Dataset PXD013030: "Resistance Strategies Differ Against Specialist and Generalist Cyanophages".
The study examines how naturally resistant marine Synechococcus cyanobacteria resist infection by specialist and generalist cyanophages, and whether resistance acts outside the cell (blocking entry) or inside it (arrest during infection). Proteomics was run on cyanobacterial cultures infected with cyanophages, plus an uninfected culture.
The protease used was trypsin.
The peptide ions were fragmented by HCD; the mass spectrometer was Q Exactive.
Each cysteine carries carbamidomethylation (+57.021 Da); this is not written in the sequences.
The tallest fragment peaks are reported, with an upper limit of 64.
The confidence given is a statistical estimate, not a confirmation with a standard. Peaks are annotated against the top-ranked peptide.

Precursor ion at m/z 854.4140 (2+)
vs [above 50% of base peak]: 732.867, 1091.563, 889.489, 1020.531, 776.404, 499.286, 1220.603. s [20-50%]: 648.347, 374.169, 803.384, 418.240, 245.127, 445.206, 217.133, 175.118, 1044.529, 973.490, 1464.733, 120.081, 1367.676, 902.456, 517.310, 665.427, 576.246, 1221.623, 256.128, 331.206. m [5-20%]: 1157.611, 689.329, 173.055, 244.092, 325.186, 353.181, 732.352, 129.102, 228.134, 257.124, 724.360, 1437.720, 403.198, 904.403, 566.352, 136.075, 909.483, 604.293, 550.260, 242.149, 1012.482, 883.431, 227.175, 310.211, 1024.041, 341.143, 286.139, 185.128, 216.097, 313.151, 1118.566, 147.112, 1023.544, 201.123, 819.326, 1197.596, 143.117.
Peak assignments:
ion	m/z
y1	175.118
y3	331.206
y4	418.240
y5	517.310
y6	648.347
y7	776.404
y8	889.489
y9	1020.531
y10	1091.563
y11	1220.603
y12	1367.676
y13	1464.733
y13^2	732.867
b2	173.055
b3	244.092
b4	341.143
b8	819.326
y13-NH3^2	724.360
a3	216.097
a4	313.151
int(PF-CO)	217.133
int(LQ)	242.149
int(PF)	245.127
int(PFE)	374.169
int(APFE)	445.206
int(PFEAM)	576.246
int(PFEAML)	689.329
imm F	120.081
Putative IDs:
  DGAPFEAMLQMVSGVR [very high, 99%]
Modifications: none; Calculated monoisotopic mass: 1706.8120 Da; Error: +0.8 ppm; Explained intensity: 65%; Backbone bonds with an ion: 13 of 15; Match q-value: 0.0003; Order taken from the database: D1-G2, G14-V15